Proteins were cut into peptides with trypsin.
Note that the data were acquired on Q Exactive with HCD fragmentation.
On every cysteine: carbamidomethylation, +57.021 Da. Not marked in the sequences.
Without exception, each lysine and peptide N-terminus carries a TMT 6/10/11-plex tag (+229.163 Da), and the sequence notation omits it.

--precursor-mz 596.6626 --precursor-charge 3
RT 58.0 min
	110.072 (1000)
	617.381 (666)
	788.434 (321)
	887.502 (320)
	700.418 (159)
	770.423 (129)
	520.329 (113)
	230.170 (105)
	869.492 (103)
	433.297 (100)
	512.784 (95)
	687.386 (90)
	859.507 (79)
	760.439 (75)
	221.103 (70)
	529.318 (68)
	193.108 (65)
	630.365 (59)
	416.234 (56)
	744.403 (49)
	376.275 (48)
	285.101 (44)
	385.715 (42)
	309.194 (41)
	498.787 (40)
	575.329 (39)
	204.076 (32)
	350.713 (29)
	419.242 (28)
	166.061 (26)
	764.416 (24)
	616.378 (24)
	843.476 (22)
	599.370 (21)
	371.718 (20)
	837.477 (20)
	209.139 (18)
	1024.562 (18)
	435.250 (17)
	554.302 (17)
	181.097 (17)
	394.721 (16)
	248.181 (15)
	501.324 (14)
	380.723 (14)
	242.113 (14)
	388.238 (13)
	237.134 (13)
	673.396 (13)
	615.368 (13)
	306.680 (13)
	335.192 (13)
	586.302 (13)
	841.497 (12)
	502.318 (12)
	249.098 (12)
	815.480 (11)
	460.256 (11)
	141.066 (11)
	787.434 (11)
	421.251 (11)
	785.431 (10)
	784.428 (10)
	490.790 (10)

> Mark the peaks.
y1 +K (376.28), y2 +G (433.30), y3 +S (520.33), y4 +P (617.38), y4^2 (309.19), y5 +M[+15.9949] (764.42), b2 +GE (416.23), b3 +I (529.32), b4 +T (630.37), b5 +G (687.39), b6 +T (788.43), b7 +V (887.50), b8 +H (1024.56), b8^2 (512.78), b9^2 +M[+15.9949] (586.30), y3-H2O (502.32), y4-H2O (599.37), y5-CH4SO (700.42), y6-CH4SO (837.48), b6-H2O (770.42), b7-H2O (869.49), a2 (388.24), a3 (501.32), a6 (760.44), a7 (859.51), prec-CH4SO^3 (575.33), int VH-CO (209.14), int VH (237.13), int PSG (242.11), int HM[+15.9949] (285.10), imm H (110.07), cleaved tag (230.17)

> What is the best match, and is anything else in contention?
* GEITGTVHM[+15.9949]PSGK (confidence 0.99)